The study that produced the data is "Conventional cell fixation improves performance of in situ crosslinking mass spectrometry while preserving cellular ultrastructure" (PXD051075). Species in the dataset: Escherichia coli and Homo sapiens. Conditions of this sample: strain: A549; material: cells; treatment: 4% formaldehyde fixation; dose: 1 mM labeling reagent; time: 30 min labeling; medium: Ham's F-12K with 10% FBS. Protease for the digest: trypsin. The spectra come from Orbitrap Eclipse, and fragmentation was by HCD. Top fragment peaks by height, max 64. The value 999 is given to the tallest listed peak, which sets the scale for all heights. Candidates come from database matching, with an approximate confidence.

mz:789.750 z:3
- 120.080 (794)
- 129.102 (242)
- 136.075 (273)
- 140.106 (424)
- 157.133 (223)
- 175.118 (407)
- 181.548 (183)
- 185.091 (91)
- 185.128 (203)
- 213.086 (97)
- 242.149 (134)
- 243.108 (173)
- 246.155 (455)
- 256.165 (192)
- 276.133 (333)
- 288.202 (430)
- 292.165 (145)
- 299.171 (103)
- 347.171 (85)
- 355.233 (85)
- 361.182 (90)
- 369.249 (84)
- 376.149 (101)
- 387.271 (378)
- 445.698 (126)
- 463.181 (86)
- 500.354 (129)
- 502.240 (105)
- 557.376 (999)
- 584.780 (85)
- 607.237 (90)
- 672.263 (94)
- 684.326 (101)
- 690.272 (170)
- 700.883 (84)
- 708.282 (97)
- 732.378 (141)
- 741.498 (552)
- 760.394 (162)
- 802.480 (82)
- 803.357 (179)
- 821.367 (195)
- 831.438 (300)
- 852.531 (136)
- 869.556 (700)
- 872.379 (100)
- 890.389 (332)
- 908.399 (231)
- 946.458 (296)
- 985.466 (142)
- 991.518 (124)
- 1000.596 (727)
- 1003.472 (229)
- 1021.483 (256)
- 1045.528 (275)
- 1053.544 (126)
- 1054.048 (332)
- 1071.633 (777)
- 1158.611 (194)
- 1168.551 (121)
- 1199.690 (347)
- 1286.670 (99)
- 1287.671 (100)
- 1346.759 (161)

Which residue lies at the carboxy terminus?
The residue is arginine (R).

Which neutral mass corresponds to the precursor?
2366.228 Da, which is the difference m/z − 1.00728 multiplied by 3.

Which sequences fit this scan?
DPYSGSTISLFQAMQK[Propionyl]GLVLR
Match probability: 0.90

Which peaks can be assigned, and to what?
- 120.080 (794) imm. F
- 129.102 (242) none
- 136.075 (273) imm. Y
- 140.106 (424) none
- 157.133 (223) none
- 175.118 (407) y1
- 181.548 (183) none
- 185.091 (91) a2
- 185.128 (203) none
- 213.086 (97) b2
- 242.149 (134) internal K[Propionyl]G
- 243.108 (173) none
- 246.155 (455) none
- 256.165 (192) none
- 276.133 (333) internal FQ
- 288.202 (430) y2
- 292.165 (145) none
- 299.171 (103) none
- 347.171 (85) internal FQA
- 355.233 (85) internal K[Propionyl]GL
- 361.182 (90) none
- 369.249 (84) none
- 376.149 (101) b3
- 387.271 (378) y3
- 445.698 (126) none
- 463.181 (86) b4
- 500.354 (129) y4
- 502.240 (105) none
- 557.376 (999) y5
- 584.780 (85) none
- 607.237 (90) b6
- 672.263 (94) none
- 684.326 (101) none
- 690.272 (170) b7-H2O
- 700.883 (84) none
- 708.282 (97) b7
- 732.378 (141) none
- 741.498 (552) y6
- 760.394 (162) none
- 802.480 (82) none
- 803.357 (179) b8-H2O
- 821.367 (195) b8
- 831.438 (300) none
- 852.531 (136) y7-NH3
- 869.556 (700) y7
- 872.379 (100) none
- 890.389 (332) b9-H2O
- 908.399 (231) b9
- 946.458 (296) none
- 985.466 (142) none
- 991.518 (124) none
- 1000.596 (727) y8
- 1003.472 (229) b10-H2O
- 1021.483 (256) b10
- 1045.528 (275) none
- 1053.544 (126) none
- 1054.048 (332) none
- 1071.633 (777) y9
- 1158.611 (194) none
- 1168.551 (121) b11
- 1199.690 (347) y10
- 1286.670 (99) none
- 1287.671 (100) none
- 1346.759 (161) y11

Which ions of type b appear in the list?
b2, b3, b4, b6, b7, b8, b9, b10 and b11.